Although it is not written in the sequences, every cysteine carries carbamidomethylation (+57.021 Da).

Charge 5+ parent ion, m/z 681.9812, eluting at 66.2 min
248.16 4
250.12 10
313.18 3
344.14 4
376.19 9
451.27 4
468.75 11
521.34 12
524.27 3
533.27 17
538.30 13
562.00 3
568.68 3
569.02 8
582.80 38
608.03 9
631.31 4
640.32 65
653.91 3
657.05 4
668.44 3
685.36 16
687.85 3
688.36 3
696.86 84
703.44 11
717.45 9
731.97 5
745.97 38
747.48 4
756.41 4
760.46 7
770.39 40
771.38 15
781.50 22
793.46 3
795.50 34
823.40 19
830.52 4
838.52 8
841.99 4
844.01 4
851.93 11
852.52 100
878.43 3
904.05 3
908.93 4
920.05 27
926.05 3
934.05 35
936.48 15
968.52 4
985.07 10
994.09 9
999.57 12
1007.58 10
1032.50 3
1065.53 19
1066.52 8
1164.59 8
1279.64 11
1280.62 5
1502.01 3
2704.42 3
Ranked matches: {"ALQVVRARKQIVAGVNYFLDVELGRTTCTK": 0.90}
Precursor mass error: -0.5 ppm; Backbone bonds with an ion: 13 of 29; Residues whose order the peaks leave open: A1-Q3, V4-A13, G24-C28, T29-K30
Peaks accounted for: y2 = 248.16, y7 = 823.40, y8 = 936.48, y8^2+ = 468.75, y9 = 1065.53, y9^2+ = 533.27, y10 = 1164.59, y10^2+ = 582.80, y11 = 1279.64, y11^2+ = 640.32, y12^2+ = 696.86, y13^2+ = 770.39, y14^2+ = 851.93, y15^2+ = 908.93, b3 = 313.18, b13^2+ = 717.45, b14^2+ = 745.97, b15^2+ = 795.50, b16^2+ = 852.52, b16^3+ = 568.68, b17^2+ = 934.05, b18^2+ = 1007.58, y9-H2O^2+ = 524.27, y11-H2O^2+ = 631.31, y12-H2O^2+ = 687.85, b16-NH3^2+ = 844.01, internal-DVE = 344.14, internal-FLD = 376.19

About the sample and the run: Origin (species): Homo sapiens. Urine samples processed on a 96-well MStern blot plate were analysed by proteomics to discover urinary biomarkers of ovarian cyst. The sample: material: urine; method: MStern blot, Q Exactive, 75 min gradient, DDA. Protease for the digest: trypsin. Fragmentation technique: HCD.